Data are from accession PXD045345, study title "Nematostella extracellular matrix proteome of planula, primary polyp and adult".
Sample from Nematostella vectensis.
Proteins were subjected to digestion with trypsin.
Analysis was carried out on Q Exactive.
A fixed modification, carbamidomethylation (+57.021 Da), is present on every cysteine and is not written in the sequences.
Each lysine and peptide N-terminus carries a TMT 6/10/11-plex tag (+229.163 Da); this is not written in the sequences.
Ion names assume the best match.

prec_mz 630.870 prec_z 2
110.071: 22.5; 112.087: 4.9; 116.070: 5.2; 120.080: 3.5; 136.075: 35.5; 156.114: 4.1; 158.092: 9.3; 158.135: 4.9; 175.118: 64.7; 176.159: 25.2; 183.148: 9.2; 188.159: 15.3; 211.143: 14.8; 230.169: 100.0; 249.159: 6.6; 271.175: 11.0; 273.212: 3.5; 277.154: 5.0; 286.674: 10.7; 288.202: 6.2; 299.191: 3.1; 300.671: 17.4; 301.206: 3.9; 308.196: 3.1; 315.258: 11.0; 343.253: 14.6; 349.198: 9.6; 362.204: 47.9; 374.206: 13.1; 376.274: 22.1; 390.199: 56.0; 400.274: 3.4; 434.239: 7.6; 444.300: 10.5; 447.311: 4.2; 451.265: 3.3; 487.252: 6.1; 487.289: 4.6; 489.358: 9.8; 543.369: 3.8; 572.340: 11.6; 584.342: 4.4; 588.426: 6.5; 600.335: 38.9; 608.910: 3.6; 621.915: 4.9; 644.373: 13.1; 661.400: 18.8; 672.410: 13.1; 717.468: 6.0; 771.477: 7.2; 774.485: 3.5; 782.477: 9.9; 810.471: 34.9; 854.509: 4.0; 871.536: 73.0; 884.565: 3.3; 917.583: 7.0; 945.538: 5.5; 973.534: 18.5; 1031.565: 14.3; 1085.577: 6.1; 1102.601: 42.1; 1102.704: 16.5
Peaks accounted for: 175.118: y1 | 288.202: y2 | 451.265: y3 | 661.400: y5 | 774.485: y6 | 871.536: y7 | 390.199: b1 | 487.252: b2 | 600.335: b3 | 810.471: b5 | 973.534: b6 | 158.092: y1-NH3 | 271.175: y2-NH3 | 434.239: y3-NH3 | 644.373: y5-NH3 | 854.509: y7-NH3 | 362.204: a1 | 572.340: a3 | 782.477: a5 | 945.538: a6 | 183.148: PL-CO internal | 211.143: PL internal | 249.159: LY-CO internal | 277.154: LY internal | 308.196: PLP internal | 374.206: PLY internal | 487.289: LPLY internal | 584.342: PLPLY internal | 112.087: imm. R-NH3 | 136.075: imm. Y | 230.169: cleaved tag
First choice: CPLPLYLR (prob. 99%)
Elemental formula: C56[13C]4H98N13[15N]O13S
Calculated monoisotopic mass: 1259.7263 Da
Explained intensity: 66%
Protein's organism: Nematostella vectensis
Order not shown by the fragments: P4-L5